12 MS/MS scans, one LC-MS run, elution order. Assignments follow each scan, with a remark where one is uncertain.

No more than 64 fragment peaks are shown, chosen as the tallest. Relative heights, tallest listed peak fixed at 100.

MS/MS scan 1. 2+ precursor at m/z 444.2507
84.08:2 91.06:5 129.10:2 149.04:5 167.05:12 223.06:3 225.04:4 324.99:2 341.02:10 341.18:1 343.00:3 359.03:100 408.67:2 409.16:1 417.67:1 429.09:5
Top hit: (ac)-SQAVNAKK
Match confidence: 0.60
Peak assignments: 84.08 -> imm. K-NH3; 129.10 -> y1-H2O

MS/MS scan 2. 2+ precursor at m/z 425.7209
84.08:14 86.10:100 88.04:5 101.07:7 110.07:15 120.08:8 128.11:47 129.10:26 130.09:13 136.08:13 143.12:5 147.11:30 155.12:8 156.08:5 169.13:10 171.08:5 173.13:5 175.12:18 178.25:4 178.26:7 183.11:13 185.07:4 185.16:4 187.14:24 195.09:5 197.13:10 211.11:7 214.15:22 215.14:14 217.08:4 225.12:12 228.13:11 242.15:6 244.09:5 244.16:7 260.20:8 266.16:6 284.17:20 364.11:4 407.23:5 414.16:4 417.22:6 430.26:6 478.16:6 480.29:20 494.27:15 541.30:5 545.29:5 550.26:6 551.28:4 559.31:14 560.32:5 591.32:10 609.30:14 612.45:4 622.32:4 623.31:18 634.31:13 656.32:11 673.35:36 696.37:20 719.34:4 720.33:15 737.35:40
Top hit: INESM(ox)IK
Match confidence: 0.99
Peak assignments: 84.08 -> imm. K-NH3; 86.10 -> imm. L/I; 129.10 -> y1-H2O; 130.09 -> y1-NH3; 147.11 -> y1; 211.11 -> b2-NH3; 228.13 -> b2; 260.20 -> y2; 407.23 -> y3; 430.26 -> y4-CH4SO; 478.16 -> int NESM(ox); 494.27 -> y4; 559.31 -> y5-CH4SO; 623.31 -> y5; 673.35 -> y6-CH4SO; 719.34 -> y6-H2O; 720.33 -> y6-NH3; 737.35 -> y6

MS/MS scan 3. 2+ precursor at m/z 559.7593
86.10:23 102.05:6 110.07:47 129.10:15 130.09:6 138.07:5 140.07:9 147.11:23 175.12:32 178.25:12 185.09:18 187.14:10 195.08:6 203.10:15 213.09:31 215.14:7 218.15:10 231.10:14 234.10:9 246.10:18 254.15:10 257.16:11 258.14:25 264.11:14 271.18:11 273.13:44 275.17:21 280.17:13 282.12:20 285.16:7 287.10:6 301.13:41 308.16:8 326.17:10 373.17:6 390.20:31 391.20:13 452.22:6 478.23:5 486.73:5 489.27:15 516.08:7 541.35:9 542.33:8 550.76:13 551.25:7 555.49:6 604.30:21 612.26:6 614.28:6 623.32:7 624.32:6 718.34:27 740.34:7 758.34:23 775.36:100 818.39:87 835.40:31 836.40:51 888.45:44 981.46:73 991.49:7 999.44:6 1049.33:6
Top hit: HYGSWQGQR
Match confidence: 0.90
Peak assignments: 110.07 -> imm. H; 175.12 -> y1; 273.13 -> a2; 301.13 -> b2; 550.76 -> p-H2O++; 551.25 -> p-NH3++; 818.39 -> y7; 981.46 -> y8

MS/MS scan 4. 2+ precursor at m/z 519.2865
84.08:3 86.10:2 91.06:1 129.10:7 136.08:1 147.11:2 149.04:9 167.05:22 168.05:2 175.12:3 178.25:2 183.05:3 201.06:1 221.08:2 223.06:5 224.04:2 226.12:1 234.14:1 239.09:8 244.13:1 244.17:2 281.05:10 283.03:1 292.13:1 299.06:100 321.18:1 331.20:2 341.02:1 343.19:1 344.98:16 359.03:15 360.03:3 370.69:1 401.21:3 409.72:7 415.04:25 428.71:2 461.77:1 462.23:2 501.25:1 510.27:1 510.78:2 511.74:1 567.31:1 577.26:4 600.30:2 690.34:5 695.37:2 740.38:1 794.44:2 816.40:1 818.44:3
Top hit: DKVQFVSSK
Match confidence: 0.90
Peak assignments: 84.08 -> imm. K-NH3; 129.10 -> y1-H2O; 147.11 -> y1; 226.12 -> b2-H2O; 234.14 -> y2; 244.13 -> b2; 321.18 -> y3; 343.19 -> b3; 461.77 -> y8++; 510.27 -> p-H2O++; 510.78 -> p-NH3++; 567.31 -> y5; 600.30 -> b5-H2O; 695.37 -> y6; 794.44 -> y7

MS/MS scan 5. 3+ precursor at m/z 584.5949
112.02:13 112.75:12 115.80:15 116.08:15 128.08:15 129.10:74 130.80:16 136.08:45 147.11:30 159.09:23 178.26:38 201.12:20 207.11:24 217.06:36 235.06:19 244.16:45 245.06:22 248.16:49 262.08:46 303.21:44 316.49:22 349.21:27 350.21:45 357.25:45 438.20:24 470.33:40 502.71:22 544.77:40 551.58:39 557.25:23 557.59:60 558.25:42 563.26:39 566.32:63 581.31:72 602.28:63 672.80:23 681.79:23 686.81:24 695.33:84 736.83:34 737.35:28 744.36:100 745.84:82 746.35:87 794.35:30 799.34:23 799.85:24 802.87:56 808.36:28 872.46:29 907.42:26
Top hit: M(ox)NTWDTDKYYDRK
Match confidence: 0.99
Peak assignments: 129.10 -> y1-H2O; 136.08 -> imm. Y; 147.11 -> y1; 159.09 -> imm. W; 245.06 -> b2-NH3; 262.08 -> b2; 303.21 -> y2; 544.77 -> y8++; 563.26 -> p-CH4SO+++; 581.31 -> y4; 602.28 -> y9++; 686.81 -> y10-NH3++; 695.33 -> y10++; 744.36 -> y5; 745.84 -> y11++; 746.35 -> y11++ isotope; 794.35 -> y12-NH3++; 802.87 -> y12++; 872.46 -> y6

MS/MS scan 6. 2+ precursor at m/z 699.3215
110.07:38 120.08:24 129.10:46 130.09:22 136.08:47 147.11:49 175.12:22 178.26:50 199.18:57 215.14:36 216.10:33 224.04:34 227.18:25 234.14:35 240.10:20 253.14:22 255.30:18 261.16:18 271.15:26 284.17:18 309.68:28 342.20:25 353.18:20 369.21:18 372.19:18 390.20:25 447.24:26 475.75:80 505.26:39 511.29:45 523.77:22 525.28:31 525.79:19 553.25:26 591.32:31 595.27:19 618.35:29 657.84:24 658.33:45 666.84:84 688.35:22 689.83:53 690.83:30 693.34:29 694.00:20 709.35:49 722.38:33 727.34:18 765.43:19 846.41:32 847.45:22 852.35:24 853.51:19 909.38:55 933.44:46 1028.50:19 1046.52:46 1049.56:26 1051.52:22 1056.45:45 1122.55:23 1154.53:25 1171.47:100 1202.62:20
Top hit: IIDFGSSC[+71.0371]EEAR
Match confidence: 0.90
Peak assignments: 120.08 -> imm. F; 175.12 -> y1; 199.18 -> a2; 227.18 -> b2; 342.20 -> b3; 852.35 -> y7; 909.38 -> y8; 1056.45 -> y9; 1171.47 -> y10
Probably co-isolated: NRPHLFQGVISHGVYQDK (3+), giving 147.11 -> y1; 271.15 -> b2; 390.20 -> y3; 505.26 -> b4; 618.35 -> b5; 709.35 -> y6; 846.41 -> y7; 933.44 -> y8; 1046.52 -> y9; 1049.56 -> b9; 1202.62 -> y11

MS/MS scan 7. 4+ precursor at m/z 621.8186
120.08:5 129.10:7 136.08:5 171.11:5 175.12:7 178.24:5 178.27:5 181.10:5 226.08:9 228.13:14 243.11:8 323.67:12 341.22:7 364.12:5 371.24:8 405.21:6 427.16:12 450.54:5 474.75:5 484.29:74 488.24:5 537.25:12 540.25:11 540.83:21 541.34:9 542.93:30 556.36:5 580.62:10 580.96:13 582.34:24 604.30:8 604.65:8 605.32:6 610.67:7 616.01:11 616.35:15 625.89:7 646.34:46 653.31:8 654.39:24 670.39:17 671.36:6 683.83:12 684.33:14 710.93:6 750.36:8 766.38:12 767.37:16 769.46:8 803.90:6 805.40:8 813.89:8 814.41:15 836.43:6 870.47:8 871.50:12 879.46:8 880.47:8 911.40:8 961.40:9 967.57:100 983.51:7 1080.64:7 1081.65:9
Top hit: KGDTIWIHDYHLM(ox)LVPQM(ox)VR
Match confidence: 0.90
Peak assignments: 136.08 -> imm. Y; 175.12 -> y1; 323.67 -> y5++; 542.93 -> b13+++; 580.62 -> b14+++; 580.96 -> b14+++ isotope; 582.34 -> y5-CH4SO; 646.34 -> y5; 683.83 -> b11++; 684.33 -> b6-NH3; 767.37 -> y12++; 813.89 -> b13++

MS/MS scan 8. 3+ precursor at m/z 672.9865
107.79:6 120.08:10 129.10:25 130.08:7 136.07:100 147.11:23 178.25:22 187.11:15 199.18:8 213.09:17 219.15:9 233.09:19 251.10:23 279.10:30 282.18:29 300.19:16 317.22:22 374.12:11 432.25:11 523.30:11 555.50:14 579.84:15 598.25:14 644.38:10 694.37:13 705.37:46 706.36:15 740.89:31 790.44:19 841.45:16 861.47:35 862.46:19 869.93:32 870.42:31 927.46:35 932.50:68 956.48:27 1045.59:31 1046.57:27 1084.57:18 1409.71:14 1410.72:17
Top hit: YDEEAPDLKDFYVDGIK
Match confidence: 0.99
Peak assignments: 120.08 -> imm. F; 129.10 -> y1-H2O; 130.08 -> y1-NH3; 136.07 -> imm. Y; 147.11 -> y1; 213.09 -> int PD; 251.10 -> a2; 279.10 -> b2; 300.19 -> y3-NH3; 317.22 -> y3; 432.25 -> y4; 705.37 -> y12++; 740.89 -> y13++; 841.45 -> y7; 869.93 -> y15++; 956.48 -> y8; 1084.57 -> y9

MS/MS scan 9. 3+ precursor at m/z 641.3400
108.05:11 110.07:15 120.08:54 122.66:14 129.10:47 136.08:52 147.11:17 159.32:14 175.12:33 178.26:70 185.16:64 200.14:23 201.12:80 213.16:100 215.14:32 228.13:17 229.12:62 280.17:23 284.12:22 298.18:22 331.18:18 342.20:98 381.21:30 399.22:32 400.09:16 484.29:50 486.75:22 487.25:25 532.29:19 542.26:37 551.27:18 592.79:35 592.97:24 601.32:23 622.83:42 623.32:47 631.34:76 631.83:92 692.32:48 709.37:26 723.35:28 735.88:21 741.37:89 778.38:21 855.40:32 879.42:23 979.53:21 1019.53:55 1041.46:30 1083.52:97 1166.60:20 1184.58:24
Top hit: VLEVPSITPGELHDLM(ox)R
Match confidence: 0.90
Peak assignments: 110.07 -> imm. H; 175.12 -> y1; 185.16 -> a2; 213.16 -> b2; 280.17 -> int PSI-H2O; 284.12 -> int PGE; 298.18 -> int PSI; 342.20 -> b3; 399.22 -> int PSIT; 542.26 -> y9++; 592.79 -> y10++; 709.37 -> y13-CH4SO++; 741.37 -> y13++; 1019.53 -> y9-CH4SO; 1083.52 -> y9; 1184.58 -> y10

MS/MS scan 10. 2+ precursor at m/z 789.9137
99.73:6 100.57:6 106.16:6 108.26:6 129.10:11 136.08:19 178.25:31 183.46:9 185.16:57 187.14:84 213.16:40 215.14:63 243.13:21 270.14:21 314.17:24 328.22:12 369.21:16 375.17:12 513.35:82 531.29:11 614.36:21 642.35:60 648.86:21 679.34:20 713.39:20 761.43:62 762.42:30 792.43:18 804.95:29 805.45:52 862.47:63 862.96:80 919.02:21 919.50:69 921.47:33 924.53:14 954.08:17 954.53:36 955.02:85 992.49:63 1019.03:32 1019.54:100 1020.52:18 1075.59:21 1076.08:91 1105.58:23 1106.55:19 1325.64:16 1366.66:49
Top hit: VISC[+71.0371]LAELQQFEK
Match confidence: 0.90
Peak assignments: 129.10 -> y1-H2O; 185.16 -> a2; 213.16 -> b2; 679.34 -> y5; 792.43 -> y6; 921.47 -> y7; 992.49 -> y8; 1105.58 -> y9; 1366.66 -> y11

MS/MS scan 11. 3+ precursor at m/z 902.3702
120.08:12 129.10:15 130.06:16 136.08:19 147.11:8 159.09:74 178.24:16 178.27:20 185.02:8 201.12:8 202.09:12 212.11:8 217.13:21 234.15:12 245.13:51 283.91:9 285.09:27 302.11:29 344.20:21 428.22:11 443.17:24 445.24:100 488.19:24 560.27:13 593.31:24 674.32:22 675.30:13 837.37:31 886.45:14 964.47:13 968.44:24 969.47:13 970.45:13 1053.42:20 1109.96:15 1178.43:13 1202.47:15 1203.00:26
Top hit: WDWLDEFDKEDEEMYNDPNSK
Match confidence: 0.90
Peak assignments: 120.08 -> imm. F; 129.10 -> y1-H2O; 136.08 -> imm. Y; 147.11 -> y1; 159.09 -> imm. W; 212.11 -> int PN; 234.15 -> y2; 302.11 -> b2; 445.24 -> y4; 488.19 -> b3; 560.27 -> y5; 674.32 -> y6; 837.37 -> y7

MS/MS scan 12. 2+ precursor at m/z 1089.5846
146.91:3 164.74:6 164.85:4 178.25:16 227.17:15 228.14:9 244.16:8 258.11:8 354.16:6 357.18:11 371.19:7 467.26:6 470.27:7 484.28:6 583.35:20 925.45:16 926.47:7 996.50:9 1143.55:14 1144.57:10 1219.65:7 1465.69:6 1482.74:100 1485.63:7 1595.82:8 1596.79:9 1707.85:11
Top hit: LLVQEIPLEFAPFQYTNR
Match confidence: 0.90
Peak assignments: 227.17 -> b2; 228.14 -> int VQ; 258.11 -> int QE; 357.18 -> int VQE; 371.19 -> int QEI; 583.35 -> b5; 925.45 -> y7; 996.50 -> y8; 1143.55 -> y9; 1465.69 -> y12-NH3; 1482.74 -> y12; 1595.82 -> y13; 1707.85 -> y14-NH3

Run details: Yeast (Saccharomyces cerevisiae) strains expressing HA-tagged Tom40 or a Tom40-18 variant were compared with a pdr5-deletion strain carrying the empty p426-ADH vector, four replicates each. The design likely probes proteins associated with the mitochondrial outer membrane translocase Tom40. Recorded for this sample: organism: Saccharomyces cerevisiae. Proteins were cut into peptides with trypsin. Which fragmentation method? HCD.